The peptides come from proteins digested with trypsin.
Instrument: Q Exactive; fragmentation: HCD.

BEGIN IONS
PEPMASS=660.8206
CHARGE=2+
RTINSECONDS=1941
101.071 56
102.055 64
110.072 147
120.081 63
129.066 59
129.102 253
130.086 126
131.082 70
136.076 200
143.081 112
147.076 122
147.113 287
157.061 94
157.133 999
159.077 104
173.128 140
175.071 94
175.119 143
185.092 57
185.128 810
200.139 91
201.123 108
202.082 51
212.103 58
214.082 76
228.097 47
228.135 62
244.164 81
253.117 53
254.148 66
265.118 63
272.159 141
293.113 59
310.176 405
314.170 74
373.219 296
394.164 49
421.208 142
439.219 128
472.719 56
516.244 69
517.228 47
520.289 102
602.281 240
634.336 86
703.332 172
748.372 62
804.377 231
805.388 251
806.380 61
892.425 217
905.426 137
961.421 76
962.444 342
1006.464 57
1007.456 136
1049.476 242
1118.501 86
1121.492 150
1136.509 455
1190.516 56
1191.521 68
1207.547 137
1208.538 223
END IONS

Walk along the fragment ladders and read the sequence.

Neutral mass 1319.627 Da (precursor m/z 660.8206, 2+).

y ions, from the C-terminus, starting at water plus a proton (19.018):
y1 147.113: +128.095 = K
y2 310.176: +163.063 = Y
y3 439.219: +129.043 = E
y4 602.281: +163.062 = Y
y5 703.332: +101.051 = T
y6 804.377: +101.045 = T
y7 905.426: +101.049 = T
y8 962.444: +57.018 = G
y9 1049.476: +87.032 = S
y10 1136.509: +87.033 = S
y11 1207.547: +71.038 = A
Going from the last y ion to the whole peptide (MH+): 113.09 = L/I

From a start of one proton (1.007), the b ions read from the N-terminal end:
b2 185.128: +184.121 = perhaps A + L/I (order unknown)
b3 272.159: +87.031 = S

The matched peptide is LASSGTTTYEYK, calculated mass 1319.625 Da. The ladders do not distinguish L from I.

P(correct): 99%
Marked peaks:
147.113,y1 +K
310.176,y2 +Y
439.219,y3 +E
602.281,y4 +Y
703.332,y5 +T
804.377,y6 +T
905.426,y7 +T
962.444,y8 +G
1049.476,y9 +S
1136.509,y10 +S
1207.547,y11 +A
185.128,b2 +LA
272.159,b3 +S
129.102,y1-H2O
130.086,y1-NH3
421.208,y3-H2O
472.719,y8-H2O++
1118.501,y10-H2O
1190.516,y11-NH3
254.148,b3-H2O
157.133,a2
244.164,a3
131.082,int AS-CO
147.076,int SS-CO
157.061,int SS-H2O
159.077,int AS
175.071,int SS
265.118,int TY
293.113,int YE
394.164,int TYE
102.055,imm E
136.076,imm Y
1191.521,y11-NH3 13C